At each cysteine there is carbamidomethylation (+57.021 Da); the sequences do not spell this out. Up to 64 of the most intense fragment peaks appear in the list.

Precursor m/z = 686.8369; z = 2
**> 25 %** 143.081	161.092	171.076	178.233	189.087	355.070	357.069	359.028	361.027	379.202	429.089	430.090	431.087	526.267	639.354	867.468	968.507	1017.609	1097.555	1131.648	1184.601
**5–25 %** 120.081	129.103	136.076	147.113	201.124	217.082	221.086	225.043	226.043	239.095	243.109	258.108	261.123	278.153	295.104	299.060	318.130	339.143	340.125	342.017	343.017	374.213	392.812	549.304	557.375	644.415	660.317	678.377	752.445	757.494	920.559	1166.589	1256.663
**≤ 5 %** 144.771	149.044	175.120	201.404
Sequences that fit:
- STSETDILFTMK (prob. 0.99)
Modifications: none; Calculated monoisotopic mass: 1371.6592 Da; Bonds covered: 10 of 11; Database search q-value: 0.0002; Protein: LOW QUALITY PROTEIN: kinesin-like protein Klp61F (LOC113501832, A0A7E5WE16); Location: 1086-1097; Species: Trichoplusia ni; Neutral mass: 1371.659 Da
Labelled peaks: imm(F) = 120.081, y1-H2O = 129.103, y1 = 147.113, a2 = 161.092, b2-H2O = 171.076, b2 = 189.087, b3-H2O = 258.108, y2-NH3 = 261.123, y2 = 278.153, int(TSE) = 318.130, y3 = 379.202, y4 = 526.267, y5 = 639.354, y6 = 752.445, y7 = 867.468, y8 = 968.507, y9 = 1097.555, y10-H2O = 1166.589

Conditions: The study's record names Spodoptera frugiperda and Trichoplusia ni. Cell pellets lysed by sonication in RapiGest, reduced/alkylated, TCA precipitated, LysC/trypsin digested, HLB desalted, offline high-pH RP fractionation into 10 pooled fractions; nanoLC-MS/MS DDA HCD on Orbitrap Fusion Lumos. The sample: strain: High Five; material: cells; extract: tryptic peptides, high pH reversed-phase prefractionated; method: MaxQuant Andromeda peak list, HCD FTMS. Proteolytic enzyme: trypsin. The peak lists were processed by MaxQuant, which moves fragments of known charge to their 1+ m/z.